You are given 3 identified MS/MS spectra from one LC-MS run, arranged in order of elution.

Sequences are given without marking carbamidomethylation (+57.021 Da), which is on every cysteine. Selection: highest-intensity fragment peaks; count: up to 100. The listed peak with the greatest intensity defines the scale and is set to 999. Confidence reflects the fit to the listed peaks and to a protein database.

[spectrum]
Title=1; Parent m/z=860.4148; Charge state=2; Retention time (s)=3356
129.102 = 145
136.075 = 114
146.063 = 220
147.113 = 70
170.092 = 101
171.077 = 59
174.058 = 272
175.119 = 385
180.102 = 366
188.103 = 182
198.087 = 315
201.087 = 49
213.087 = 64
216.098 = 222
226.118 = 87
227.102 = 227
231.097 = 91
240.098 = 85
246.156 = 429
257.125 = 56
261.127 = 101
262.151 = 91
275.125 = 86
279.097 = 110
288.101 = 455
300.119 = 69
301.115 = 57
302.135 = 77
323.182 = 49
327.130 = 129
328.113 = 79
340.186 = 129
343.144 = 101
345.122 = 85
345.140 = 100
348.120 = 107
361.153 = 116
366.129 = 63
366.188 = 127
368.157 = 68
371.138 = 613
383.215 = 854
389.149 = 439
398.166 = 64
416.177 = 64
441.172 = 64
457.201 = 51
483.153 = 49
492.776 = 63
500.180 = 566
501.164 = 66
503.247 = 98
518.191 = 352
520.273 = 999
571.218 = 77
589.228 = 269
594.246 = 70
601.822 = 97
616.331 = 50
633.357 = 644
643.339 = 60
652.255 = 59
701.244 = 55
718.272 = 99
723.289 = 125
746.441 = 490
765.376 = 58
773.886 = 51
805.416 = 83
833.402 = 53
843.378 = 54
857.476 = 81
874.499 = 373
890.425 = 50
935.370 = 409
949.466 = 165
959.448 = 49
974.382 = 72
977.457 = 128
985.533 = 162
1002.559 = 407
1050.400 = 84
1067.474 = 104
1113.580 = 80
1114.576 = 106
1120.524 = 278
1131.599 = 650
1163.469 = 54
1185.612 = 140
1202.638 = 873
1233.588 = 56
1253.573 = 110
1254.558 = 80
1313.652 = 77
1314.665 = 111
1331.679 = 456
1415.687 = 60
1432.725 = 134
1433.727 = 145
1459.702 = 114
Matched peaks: 146.063 = a1; 174.058 = b1; 175.119 = y1; 188.103 = int NT-CO; 198.087 = int NT-H2O; 201.087 = int EA; 213.087 = int TE-H2O; 216.098 = int NT; 231.097 = int TE; 246.156 = y2; 257.125 = int QQ; 275.125 = int HH; 288.101 = b2; 302.135 = int TEA; 327.130 = int NTE-H2O; 345.140 = int NTE; 361.153 = a3; 366.188 = y3-NH3; 371.138 = b3-H2O; 383.215 = y3; 389.149 = b3; 416.177 = int NTEA; 457.201 = int AEQQ; 500.180 = b4-H2O; 501.164 = b4-NH3; 503.247 = y4-NH3; 518.191 = b4; 520.273 = y4; 571.218 = b5-H2O; 589.228 = b5; 601.822 = y10++; 616.331 = y5-NH3; 633.357 = y5; 701.244 = b6-NH3; 718.272 = b6; 746.441 = y6; 765.376 = y13-NH3++; 773.886 = y13++; 857.476 = y7-NH3; 874.499 = y7; 974.382 = b8; 985.533 = y8-NH3; 1002.559 = y8; 1113.580 = y9-H2O; 1114.576 = y9-NH3; 1131.599 = y9; 1185.612 = y10-NH3; 1202.638 = y10; 1314.665 = y11-NH3; 1331.679 = y11; 1432.725 = y12; 1433.727 = y12 iso1
Leading candidate: [Acetyl]-MNTEAEQQLLHHAR, 99%
Modified residues: acetylation on the N-terminus; Theoretical neutral mass: 1718.8159 Da; Cleavages seen: 13 of 13; Source protein: Oxysterol-binding protein-related protein 1 (OSBPL1A, Q9BXW6); Protein's organism: Homo sapiens; Order not fixed by the main ion series: none

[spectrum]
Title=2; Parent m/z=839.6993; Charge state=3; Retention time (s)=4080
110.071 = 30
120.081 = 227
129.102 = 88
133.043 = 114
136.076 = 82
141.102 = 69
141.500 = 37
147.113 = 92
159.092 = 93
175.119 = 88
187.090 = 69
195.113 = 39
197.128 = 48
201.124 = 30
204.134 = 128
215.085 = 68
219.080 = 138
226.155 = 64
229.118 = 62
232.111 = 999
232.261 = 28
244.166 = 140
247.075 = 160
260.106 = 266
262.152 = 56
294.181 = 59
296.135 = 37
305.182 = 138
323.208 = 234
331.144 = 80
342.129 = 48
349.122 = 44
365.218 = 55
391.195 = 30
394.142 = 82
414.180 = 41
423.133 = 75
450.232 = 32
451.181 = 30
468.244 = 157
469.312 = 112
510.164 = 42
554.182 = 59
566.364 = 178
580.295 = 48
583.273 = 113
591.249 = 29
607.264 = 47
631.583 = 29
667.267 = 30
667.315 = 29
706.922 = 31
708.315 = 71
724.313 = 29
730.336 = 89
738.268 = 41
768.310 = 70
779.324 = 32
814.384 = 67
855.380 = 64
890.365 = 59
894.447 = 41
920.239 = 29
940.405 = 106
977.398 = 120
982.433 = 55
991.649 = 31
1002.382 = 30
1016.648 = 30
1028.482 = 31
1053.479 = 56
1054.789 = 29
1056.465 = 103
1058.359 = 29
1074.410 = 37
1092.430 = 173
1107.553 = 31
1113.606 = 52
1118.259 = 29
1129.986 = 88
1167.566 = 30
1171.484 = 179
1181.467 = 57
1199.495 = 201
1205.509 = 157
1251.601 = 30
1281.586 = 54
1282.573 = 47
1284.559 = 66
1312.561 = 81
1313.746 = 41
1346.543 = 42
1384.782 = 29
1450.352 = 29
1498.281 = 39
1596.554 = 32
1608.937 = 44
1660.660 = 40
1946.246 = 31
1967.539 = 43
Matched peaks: 110.071 = imm. H; 120.081 = imm. F; 129.102 = y1-H2O; 133.043 = a1; 136.076 = imm. Y; 147.113 = y1; 201.124 = int LD-CO; 204.134 = y2; 229.118 = int LD; 232.111 = a2; 260.106 = b2; 296.135 = int TGH; 305.182 = y3; 331.144 = b3; 414.180 = b4-H2O; 423.133 = int CFD; 450.232 = y4-H2O; 468.244 = y4; 510.164 = int DSCF; 583.273 = y5; 591.249 = b11-H2O++; 724.313 = y12++; 730.336 = y6; 890.365 = y7; 977.398 = y8; 1074.410 = y9-H2O; 1092.430 = y9; 1181.467 = b11-H2O; 1199.495 = b11; 1205.509 = y10; 1312.561 = b12; 1660.660 = y14-NH3
Leading candidate: CVATLTGHDDEILDSCFDYTGK, 99%
Modified residues: only the fixed ones; Theoretical neutral mass: 2516.0836 Da; Cleavages seen: 14 of 21; Source protein: Dynein assembly factor with WD repeat domains 1 (DAW1, Q8N136); Protein's organism: Homo sapiens; Order not fixed by the main ion series: C1-V2, T4-D10

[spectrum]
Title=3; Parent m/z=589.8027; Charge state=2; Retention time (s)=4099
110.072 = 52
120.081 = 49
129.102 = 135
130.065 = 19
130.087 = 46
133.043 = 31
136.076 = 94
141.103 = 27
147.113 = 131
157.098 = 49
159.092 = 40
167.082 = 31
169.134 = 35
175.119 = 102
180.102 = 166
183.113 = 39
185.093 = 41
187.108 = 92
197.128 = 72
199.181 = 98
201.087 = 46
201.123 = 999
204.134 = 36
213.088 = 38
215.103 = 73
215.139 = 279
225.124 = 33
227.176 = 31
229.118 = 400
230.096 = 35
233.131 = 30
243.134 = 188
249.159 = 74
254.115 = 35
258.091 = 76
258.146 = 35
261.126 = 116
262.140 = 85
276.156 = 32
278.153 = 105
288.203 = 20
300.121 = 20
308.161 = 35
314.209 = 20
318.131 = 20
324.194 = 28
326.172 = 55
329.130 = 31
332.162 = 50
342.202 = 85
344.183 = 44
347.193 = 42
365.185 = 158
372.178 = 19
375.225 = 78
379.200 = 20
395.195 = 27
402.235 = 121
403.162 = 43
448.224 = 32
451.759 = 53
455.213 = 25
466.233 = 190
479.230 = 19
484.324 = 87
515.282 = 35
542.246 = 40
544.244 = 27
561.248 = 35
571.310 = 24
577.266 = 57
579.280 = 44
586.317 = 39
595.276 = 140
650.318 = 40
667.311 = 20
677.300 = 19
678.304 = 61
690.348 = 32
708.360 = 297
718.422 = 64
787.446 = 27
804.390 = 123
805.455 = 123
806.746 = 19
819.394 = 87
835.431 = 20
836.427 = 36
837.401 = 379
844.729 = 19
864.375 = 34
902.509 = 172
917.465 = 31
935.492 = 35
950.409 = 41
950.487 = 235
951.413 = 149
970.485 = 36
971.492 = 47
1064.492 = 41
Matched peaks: 129.102 = y1-H2O; 130.087 = y1-NH3; 147.113 = y1; 199.181 = int LL-CO; 201.123 = a2; 215.139 = int LE-CO; 225.124 = int LE-H2O; 227.176 = int LL; 229.118 = b2; 243.134 = int LE; 261.126 = y2-NH3; 278.153 = y2; 300.121 = int ETS-H2O; 314.209 = a3; 318.131 = int ETS; 324.194 = b3-H2O; 326.172 = int LET-H2O; 342.202 = b3; 344.183 = int LET; 365.185 = y3; 372.178 = int ELE; 448.224 = y4-H2O; 466.233 = y4; 577.266 = y5-H2O; 595.276 = y5; 690.348 = y6-H2O; 708.360 = y6; 819.394 = y7-H2O; 837.401 = y7; 950.487 = y8
Leading candidate: DLLELETSMK, 99%
Modified residues: none; Theoretical neutral mass: 1177.5900 Da; Cleavages seen: 8 of 9; Source protein: Kinesin-like protein KIF27 (KIF27, Q86VH2); Protein's organism: Homo sapiens; Order not fixed by the main ion series: D1-L2

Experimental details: The sample derives from Homo sapiens. Sample conditions: clinical group: histologically normal; time: adult; material: testis; extract: basic reversed-phase peptide fractionation; method: basic reversed-phase fractionation, LTQ Orbitrap Elite; fraction: 04. The peptides come from proteins digested with trypsin. Fragmentation: HCD.